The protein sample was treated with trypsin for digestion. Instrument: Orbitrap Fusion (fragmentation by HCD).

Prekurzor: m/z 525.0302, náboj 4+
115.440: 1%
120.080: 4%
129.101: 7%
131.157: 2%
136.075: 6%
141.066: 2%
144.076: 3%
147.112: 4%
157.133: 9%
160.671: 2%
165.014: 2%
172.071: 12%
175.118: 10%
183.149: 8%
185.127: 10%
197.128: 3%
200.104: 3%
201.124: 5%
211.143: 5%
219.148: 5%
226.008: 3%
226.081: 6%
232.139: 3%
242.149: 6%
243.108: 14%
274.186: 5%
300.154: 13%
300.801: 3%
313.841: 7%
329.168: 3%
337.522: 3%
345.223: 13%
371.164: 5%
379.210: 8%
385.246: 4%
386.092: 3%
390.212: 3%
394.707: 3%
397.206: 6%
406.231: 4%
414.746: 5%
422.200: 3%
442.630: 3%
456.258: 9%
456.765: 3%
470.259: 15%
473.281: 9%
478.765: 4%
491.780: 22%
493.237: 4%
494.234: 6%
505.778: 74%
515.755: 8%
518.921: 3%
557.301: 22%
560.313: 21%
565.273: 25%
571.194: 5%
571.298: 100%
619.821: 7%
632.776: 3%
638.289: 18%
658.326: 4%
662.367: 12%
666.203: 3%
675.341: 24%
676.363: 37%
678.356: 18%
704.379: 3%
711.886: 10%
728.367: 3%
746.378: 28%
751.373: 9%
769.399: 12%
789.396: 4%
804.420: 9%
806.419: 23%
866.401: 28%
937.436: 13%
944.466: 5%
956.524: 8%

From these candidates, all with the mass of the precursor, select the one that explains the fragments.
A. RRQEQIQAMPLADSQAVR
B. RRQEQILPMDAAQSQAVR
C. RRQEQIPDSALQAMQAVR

Best fit: A
The b and y ion matches total 19 for A, 7 for B and 6 for C.

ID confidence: 99%
Ion assignments: 175.118 is y1 | 274.186 is y2 | 345.223 is y3 | 473.281 is y4 | 560.313 is y5 | 675.341 is y6 | 746.378 is y7 | 956.524 is y9 | 478.765 is y9++ | 406.231 is b6++ | 470.259 is b7++ | 313.841 is b7+++ | 505.778 is b8++ | 337.522 is b8+++ | 571.298 is b9++ | 619.821 is b10++ | 676.363 is b11++ | 711.886 is b12++ | 769.399 is b13++ | 456.258 is y4-NH3 | 329.168 is y6-H2O++ | 728.367 is y7-H2O | 183.149 is internal PL-CO | 200.104 is internal QA | 211.143 is internal PL | 242.149 is internal QI | 397.206 is internal PLAD
Further peaks fit a co-eluting peptide: LADINYEGR, 2+, precursor 525.77. Ions: 185.127 is b2 | 232.139 is y2 | 300.154 is b3 | 638.289 is y5 | 751.373 is y6 | 866.401 is y7 | 937.436 is y8